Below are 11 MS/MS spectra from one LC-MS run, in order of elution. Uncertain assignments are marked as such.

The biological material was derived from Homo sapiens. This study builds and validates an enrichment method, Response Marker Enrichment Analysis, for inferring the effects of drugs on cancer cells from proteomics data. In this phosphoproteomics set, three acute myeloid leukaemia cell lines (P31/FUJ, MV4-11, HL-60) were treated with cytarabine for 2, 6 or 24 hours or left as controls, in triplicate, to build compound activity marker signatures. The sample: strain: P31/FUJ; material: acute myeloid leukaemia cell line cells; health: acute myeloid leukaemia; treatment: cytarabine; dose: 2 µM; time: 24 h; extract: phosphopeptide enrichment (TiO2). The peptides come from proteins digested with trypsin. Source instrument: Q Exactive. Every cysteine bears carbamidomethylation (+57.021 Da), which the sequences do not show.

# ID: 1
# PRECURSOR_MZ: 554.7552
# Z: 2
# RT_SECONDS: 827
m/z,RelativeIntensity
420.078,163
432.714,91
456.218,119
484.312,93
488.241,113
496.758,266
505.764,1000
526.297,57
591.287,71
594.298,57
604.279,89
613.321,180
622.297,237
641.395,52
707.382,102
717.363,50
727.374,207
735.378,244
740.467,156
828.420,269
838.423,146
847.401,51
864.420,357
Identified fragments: {"432.714": "b8-98^2", "505.764": "p-98^2", "526.297": "y4", "613.321": "y5", "622.297": "b6-98", "727.374": "y6", "735.378": "b7-98", "828.420": "y7", "864.420": "b8-98"}
Leading candidate: S(ph)LTNSHLEK, 0.99
Precursor mass error: -0.3 ppm
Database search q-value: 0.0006

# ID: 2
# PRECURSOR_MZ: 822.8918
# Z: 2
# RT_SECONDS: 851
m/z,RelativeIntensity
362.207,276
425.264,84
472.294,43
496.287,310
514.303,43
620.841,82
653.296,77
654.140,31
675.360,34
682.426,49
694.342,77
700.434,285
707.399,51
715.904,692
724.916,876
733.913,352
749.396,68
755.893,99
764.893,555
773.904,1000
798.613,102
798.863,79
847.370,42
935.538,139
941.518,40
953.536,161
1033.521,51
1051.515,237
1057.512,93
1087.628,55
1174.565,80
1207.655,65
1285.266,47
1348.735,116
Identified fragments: {"362.207": "y3", "472.294": "y4-18", "496.287": "b5-98", "682.426": "y6-18", "700.434": "y6", "773.904": "p-98^2", "847.370": "b8-98", "953.536": "y9-98", "1033.521": "y9-18", "1051.515": "y9", "1057.512": "b10-98"}
Leading candidate: KINS(ph)APSS(ph)PIKTNK, 0.80; alternatively KINS(ph)APS(ph)SPIKTNK, 0.05
The peaks do not settle the modification site.

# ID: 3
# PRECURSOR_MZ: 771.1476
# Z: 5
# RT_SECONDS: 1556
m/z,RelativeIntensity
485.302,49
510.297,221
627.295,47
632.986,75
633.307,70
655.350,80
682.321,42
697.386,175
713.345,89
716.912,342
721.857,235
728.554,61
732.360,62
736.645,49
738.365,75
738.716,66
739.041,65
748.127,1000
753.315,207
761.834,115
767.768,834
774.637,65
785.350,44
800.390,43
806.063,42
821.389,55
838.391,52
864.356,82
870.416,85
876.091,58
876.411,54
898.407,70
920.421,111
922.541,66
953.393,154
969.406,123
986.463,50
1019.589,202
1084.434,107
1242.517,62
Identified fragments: {"485.302": "y4", "510.297": "y9^2", "697.386": "y6", "716.912": "y13^2", "922.541": "y8", "969.406": "b16-18^2", "1019.589": "y9"}
Leading candidate: ESEKS(ph)LENETLNKEEDCHS(ph)PTSKPPKPDQPLK, 0.15; alternatively ES(ph)EKSLENETLNKEEDCHS(ph)PTSKPPKPDQPLK, 0.15; alternatively ES(ph)EKS(ph)LENETLNKEEDCHSPTSKPPKPDQPLK, 0.05; alternatively ESEKS(ph)LENET(ph)LNKEEDCHSPTSKPPKPDQPLK, 0.05
The peaks do not settle the modification site.

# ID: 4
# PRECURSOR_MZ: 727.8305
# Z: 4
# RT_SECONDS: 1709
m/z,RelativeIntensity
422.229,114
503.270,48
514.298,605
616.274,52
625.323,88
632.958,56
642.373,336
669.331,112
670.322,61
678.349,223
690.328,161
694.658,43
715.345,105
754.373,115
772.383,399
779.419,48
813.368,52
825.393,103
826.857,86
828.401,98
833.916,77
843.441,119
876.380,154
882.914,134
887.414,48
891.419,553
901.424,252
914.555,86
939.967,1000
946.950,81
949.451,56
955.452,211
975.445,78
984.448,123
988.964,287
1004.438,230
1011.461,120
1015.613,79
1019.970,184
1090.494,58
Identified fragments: {"422.229": "b8^2", "503.270": "b5", "514.298": "y4", "625.323": "y5-18", "754.373": "y6-18", "772.383": "y6", "825.393": "b15^2", "833.916": "b16-98^2", "843.441": "b8", "882.914": "b16^2", "891.419": "b17-98^2", "901.424": "y7", "955.452": "b18-98^2", "984.448": "y17-98^2", "1004.438": "b18^2", "1011.461": "y8-18", "1019.970": "b19-98^2", "1090.494": "y19-98^2"}
Leading candidate: KVSMGKPDPLRDS(ph)GTDDQEEEPLER, 0.70; alternatively KVSMGKPDPLRDSGT(ph)DDQEEEPLER, 0.15
The peaks do not settle the modification site.

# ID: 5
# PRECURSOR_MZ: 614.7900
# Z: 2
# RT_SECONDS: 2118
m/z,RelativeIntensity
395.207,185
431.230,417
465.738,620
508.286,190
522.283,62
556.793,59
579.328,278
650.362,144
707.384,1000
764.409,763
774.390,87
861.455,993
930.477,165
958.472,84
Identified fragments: {"395.207": "y3", "431.230": "y9^2", "465.738": "y10-98^2", "508.286": "y4", "522.283": "y11-98^2", "579.328": "y5", "650.362": "y6", "707.384": "y7", "764.409": "y8", "861.455": "y9", "930.477": "y10-98"}
Leading candidate: SLS(ph)PGGAALGYR, 0.98
Precursor mass error: +0.4 ppm

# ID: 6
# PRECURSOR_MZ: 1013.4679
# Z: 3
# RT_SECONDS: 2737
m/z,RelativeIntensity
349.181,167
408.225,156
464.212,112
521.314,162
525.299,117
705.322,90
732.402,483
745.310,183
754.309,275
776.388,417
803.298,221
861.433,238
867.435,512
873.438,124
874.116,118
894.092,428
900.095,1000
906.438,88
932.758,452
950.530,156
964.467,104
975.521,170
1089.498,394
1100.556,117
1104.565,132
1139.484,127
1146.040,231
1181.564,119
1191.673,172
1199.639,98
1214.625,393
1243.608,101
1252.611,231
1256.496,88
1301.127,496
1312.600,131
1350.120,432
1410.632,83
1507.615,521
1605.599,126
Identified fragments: {"349.181": "y3", "408.225": "internal PPAAA", "464.212": "y4", "754.309": "y14-98^2", "776.388": "y7", "803.298": "y14^2", "932.758": "y28^3", "1089.498": "y22-98^2", "1146.040": "y23-98^2", "1181.564": "y24-98^2", "1252.611": "y26-98^2", "1301.127": "y27-98^2", "1350.120": "y27^2", "1507.615": "y14-98", "1605.599": "y14"}
Leading candidate: ELPPAAAIGATSLVAAPHSS(ph)SSS(ph)PSKDSSR, 0.20; alternatively ELPPAAAIGATSLVAAPHS(ph)SSSS(ph)PSKDSSR, 0.20; alternatively ELPPAAAIGATSLVAAPHSSS(ph)SS(ph)PSKDSSR, 0.15; alternatively ELPPAAAIGATSLVAAPHSSSS(ph)S(ph)PSKDSSR, 0.15
The peaks do not settle the modification site.

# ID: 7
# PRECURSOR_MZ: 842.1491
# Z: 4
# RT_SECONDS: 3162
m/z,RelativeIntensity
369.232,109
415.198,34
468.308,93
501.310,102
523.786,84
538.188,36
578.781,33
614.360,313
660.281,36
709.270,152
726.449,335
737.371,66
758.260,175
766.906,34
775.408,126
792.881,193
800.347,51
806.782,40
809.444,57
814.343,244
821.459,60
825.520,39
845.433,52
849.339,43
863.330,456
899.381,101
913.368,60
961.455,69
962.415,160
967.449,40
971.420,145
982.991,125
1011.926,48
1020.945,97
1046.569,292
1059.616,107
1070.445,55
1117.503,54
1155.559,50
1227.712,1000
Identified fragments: {"501.310": "y5", "538.188": "b14^3", "614.360": "y12^2", "709.270": "b13-98^2", "726.449": "y7", "758.260": "b13^2", "806.782": "b14^2", "814.343": "b15-98^2", "825.520": "y8", "863.330": "b15^2", "899.381": "b17-98^2", "971.420": "b19-98^2", "1020.945": "b20-98^2", "1059.616": "y10", "1227.712": "y12"}
Leading candidate: RHDSSGS(ph)GHS(ph)AFEPLVASGVPASFVPKPGSLK, 0.20; alternatively RHDSS(ph)GSGHS(ph)AFEPLVASGVPASFVPKPGSLK, 0.20; alternatively RHDS(ph)SGSGHS(ph)AFEPLVASGVPASFVPKPGSLK, 0.15; alternatively RHDSS(ph)GS(ph)GHSAFEPLVASGVPASFVPKPGSLK, 0.10
The peaks do not settle the modification site.

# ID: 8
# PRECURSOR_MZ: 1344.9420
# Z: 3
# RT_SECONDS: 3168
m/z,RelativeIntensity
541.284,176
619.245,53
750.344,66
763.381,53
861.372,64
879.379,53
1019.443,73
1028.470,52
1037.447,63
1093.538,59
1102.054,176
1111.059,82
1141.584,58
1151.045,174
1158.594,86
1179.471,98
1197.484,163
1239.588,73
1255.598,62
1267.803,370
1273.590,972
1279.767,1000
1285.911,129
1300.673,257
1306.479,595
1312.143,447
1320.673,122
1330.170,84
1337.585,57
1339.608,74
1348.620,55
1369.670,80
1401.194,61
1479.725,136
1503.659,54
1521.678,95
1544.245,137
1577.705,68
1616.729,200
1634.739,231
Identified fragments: {"619.245": "b6-18", "750.344": "b7", "763.381": "y6", "861.372": "b8-18", "879.379": "b8", "1019.443": "b10-18", "1037.447": "b10", "1151.045": "y20-98^2", "1179.471": "b11-18", "1197.484": "b11", "1239.588": "y10-98", "1255.598": "b23^2", "1337.585": "y10", "1339.608": "b25-18^2", "1348.620": "b25^2", "1369.670": "y24-98^2", "1503.659": "b14-18", "1521.678": "b14", "1577.705": "y27^2", "1616.729": "b15-18", "1634.739": "b15"}
Leading candidate: EGPTDHLESACPLNLPLQNNHTAADMYLS(ph)PVRS(ph)PK, 0.75; alternatively EGPTDHLESACPLNLPLQNNHTAADMY(ph)LSPVRS(ph)PK, 0.15
The peaks do not settle the modification site.

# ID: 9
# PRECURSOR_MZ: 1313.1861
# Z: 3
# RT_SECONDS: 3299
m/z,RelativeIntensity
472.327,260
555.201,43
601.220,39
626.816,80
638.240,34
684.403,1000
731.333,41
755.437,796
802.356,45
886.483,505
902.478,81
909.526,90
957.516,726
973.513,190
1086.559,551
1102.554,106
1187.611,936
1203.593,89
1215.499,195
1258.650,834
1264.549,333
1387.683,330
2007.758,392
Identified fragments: {"472.327": "y4", "684.403": "y6", "755.437": "y7", "886.483": "y8", "957.516": "y9", "1086.559": "y10", "1187.611": "y11", "1258.650": "y12", "1387.683": "y13"}
Leading candidate: IDEPST(ph)PYHSM(ox)MGDDEDACSDTEATEAMAPDILAR, 0.25; alternatively IDEPSTPYHSM(ox)MGDDEDACS(ph)DTEATEAMAPDILAR, 0.20; alternatively IDEPSTPYHSMM(ox)GDDEDACS(ph)DTEATEAMAPDILAR, 0.20; alternatively IDEPS(ph)TPYHSM(ox)MGDDEDACSDTEATEAMAPDILAR, 0.10
The peaks do not settle the modification site.

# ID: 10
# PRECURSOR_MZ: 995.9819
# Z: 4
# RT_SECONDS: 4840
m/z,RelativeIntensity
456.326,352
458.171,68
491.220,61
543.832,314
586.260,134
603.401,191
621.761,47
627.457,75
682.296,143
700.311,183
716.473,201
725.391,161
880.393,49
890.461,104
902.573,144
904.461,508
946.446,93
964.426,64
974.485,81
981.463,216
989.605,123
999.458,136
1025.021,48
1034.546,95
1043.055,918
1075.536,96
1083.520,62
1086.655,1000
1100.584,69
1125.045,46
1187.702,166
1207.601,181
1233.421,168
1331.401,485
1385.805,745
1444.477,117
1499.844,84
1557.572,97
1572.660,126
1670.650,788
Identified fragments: {"458.171": "internal PNMD", "543.832": "y10^2", "700.311": "internal PNMDKN", "716.473": "y6", "902.573": "y8", "989.605": "y9", "1034.546": "y19-17^2", "1043.055": "y19^2", "1086.655": "y10", "1187.702": "y11", "1385.805": "y13", "1499.844": "y14", "1572.660": "b14-98", "1670.650": "b14"}
Leading candidate: ILLPS(ph)FQDSEDDDDILPNMDKNPTTPSSVIFPLVK, 0.50; alternatively ILLPSFQDS(ph)EDDDDILPNMDKNPTTPSSVIFPLVK, 0.40
The peaks do not settle the modification site.

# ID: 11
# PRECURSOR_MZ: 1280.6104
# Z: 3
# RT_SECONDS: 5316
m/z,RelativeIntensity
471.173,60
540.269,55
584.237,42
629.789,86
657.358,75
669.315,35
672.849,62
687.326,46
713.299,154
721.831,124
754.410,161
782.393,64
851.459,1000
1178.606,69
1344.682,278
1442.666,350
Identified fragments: {"471.173": "internal PDEE", "657.358": "y7", "669.315": "b6-18", "672.849": "y14-98^2", "687.326": "b6", "713.299": "internal PDEEIE", "721.831": "y14^2", "754.410": "y8", "782.393": "b7-18", "851.459": "y9", "1178.606": "y12", "1344.682": "y14-98", "1442.666": "y14"}
Leading candidate: EIDLESIFSLNPDLVPDEEIEPS(ph)PETPPPPASSAK, 0.50; alternatively EIDLESIFSLNPDLVPDEEIEPSPET(ph)PPPPASSAK, 0.10
The peaks do not settle the modification site.